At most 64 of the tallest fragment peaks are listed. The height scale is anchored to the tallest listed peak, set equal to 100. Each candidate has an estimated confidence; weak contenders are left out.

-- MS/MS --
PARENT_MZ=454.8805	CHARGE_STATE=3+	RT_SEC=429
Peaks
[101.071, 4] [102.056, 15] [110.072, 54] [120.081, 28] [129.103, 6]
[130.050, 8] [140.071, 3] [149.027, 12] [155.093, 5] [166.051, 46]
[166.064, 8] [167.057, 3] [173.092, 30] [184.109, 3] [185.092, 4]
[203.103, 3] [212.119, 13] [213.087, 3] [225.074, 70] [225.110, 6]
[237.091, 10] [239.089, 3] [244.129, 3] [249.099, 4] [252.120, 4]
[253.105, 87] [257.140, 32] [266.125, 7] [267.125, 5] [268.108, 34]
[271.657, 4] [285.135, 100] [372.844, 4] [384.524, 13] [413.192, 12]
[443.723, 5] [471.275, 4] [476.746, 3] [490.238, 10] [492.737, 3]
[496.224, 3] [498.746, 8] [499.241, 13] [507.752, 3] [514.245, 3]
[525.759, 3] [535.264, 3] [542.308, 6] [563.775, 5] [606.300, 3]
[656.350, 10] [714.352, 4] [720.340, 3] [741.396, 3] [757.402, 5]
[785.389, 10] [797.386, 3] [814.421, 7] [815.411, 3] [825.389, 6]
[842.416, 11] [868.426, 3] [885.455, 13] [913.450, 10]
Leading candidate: FHQTENARAAAM(+15.99), firm, 99%
Elemental formula: C56H87N19O19S | Theoretical neutral mass: 1361.6146 Da | Precursor error: +3.7 ppm | Protein's organism: Nitrospira moscoviensis | Specificity: one end was not made by the enzyme | Order not fixed by the main ion series: F1-H2
Identified fragments: 101.071: imm Q | 102.056: imm E | 110.072: imm H | 120.081: imm F | 166.051: y1 | 167.057: y1 isotope | 173.092: y2-CH4SO | 237.091: y2 | 244.129: y3-CH4SO | 257.140: a2 | 267.125: b2-H2O | 285.135: b2 | 413.192: b3 | 492.737: b8 2+ | 496.224: b4-H2O | 514.245: b4 | 535.264: y5 | 542.308: y6-CH4SO | 563.775: b10 2+ | 606.300: y6 | 656.350: y7-CH4SO | 720.340: y7 | 785.389: y8-CH4SO

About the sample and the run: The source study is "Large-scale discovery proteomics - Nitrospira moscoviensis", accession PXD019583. Species sampled: Nitrospira moscoviensis. Recorded for this sample: strain: M-1; genome: NZ_CP011801.1; material: cells; medium: NOB mineral salts medium with nitrite; setting: membrane bioreactor, steady state; extract: membrane protein fraction (DDM solubilised). The digest was prepared with chymotrypsin. Acquired on Q Exactive.